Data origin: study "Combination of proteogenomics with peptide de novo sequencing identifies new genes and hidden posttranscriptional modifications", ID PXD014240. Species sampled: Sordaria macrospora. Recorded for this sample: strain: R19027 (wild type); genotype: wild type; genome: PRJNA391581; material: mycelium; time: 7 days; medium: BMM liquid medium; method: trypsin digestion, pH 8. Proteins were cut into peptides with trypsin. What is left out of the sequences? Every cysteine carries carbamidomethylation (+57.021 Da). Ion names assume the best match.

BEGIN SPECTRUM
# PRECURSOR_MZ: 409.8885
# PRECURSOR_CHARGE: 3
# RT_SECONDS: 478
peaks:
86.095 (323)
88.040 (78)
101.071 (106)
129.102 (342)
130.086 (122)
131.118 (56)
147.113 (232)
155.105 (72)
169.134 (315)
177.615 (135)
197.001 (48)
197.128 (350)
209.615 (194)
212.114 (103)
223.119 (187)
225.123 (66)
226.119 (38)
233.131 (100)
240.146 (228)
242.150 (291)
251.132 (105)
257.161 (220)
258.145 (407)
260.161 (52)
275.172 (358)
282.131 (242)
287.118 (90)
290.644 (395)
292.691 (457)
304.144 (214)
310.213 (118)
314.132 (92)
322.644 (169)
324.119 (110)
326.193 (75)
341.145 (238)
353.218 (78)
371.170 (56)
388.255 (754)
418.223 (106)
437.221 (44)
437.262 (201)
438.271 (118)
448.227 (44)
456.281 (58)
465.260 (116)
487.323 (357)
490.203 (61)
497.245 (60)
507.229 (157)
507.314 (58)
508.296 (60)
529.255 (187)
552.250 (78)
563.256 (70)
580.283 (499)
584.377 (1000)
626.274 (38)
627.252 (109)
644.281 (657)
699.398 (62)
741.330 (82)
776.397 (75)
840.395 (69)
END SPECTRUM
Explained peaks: 147.113 is y1 +K, 275.172 is y2 +Q, 388.255 is y3 +I, 487.323 is y4 +V, 584.377 is y5 +P, 292.691 is y5^2, 699.398 is y6 +D, 304.144 is b2 +M[+15.9949]R, 529.255 is b4 +PQ, 644.281 is b5 +D, 322.644 is b5^2, 741.330 is b6 +P, 371.170 is b6^2, 840.395 is b7 +V, 129.102 is y1-H2O, 130.086 is y1-NH3, 257.161 is y2-H2O, 258.145 is y2-NH3, 240.146 is b2-CH4SO, 287.118 is b2-NH3, 465.260 is b4-CH4SO, 580.283 is b5-CH4SO, 626.274 is b5-H2O, 627.252 is b5-NH3, 314.132 is b5-NH3^2, 169.134 is internal PV-CO, 197.128 is internal PV, 226.119 is internal PQ, 242.150 is internal IQ, 310.213 is internal PVI, 341.145 is internal PQD, 438.271 is internal PVIQ, 497.245 is internal RPQD, 86.095 is L/I immonium, 88.040 is D immonium, 101.071 is Q immonium
Best candidate: M[+15.9949]RPQDPVIQK
Probability: 99%
Calculated mass: 1226.6441 Da
Error: -0.4 ppm
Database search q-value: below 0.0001
Protein: hydroxyacylglutathione hydrolase (SMACR_02597, A0A8S9A722)
Protein positions: 251-260
Protein's organism: Sordaria macrospora
Measured neutral mass: 1226.644 Da
Cleavage: one end was not made by the enzyme
Order not shown by the fragments: M1-R2, P3-Q4